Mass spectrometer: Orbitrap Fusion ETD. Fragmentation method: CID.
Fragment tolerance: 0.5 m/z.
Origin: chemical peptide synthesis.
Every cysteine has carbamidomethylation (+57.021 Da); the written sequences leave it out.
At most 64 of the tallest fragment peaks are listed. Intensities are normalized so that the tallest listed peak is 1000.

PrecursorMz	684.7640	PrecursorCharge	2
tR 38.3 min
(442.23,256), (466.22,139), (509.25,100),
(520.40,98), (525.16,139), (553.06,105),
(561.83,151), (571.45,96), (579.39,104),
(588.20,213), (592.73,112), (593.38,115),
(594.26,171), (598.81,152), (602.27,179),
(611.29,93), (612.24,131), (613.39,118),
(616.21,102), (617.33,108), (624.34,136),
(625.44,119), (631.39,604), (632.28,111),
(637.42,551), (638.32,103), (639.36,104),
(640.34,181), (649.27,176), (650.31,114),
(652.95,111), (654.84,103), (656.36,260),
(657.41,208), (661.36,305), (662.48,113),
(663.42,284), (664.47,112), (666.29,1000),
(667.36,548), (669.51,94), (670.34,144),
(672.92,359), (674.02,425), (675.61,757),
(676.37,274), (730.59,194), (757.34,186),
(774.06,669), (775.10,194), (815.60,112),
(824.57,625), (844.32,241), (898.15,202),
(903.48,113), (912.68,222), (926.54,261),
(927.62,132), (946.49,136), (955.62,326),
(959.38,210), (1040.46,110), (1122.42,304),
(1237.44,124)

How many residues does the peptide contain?
10 residues long.

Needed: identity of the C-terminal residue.
It is phenylalanine (F).

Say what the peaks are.
675.61 parent-18^2+, 1122.42 y8, 844.32 y6, 959.38 y7, 757.34 y5, 594.26 y4, 561.83 y8^2+, 525.16 b4, 466.22 y3, 612.24 b5, 1237.44 y9, 903.48 b7, 1040.46 b8

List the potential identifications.
MDYDSYQHYF
Assignment confidence: 99%

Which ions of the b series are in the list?
b4, b5, b7 and b8.

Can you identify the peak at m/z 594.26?
You are looking at y4 at m/z 594.26, which corresponds to the last 4 residues (QHYF), charge 1+.

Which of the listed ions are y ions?
y3, y4, y5, y6, y7, y8 and y9.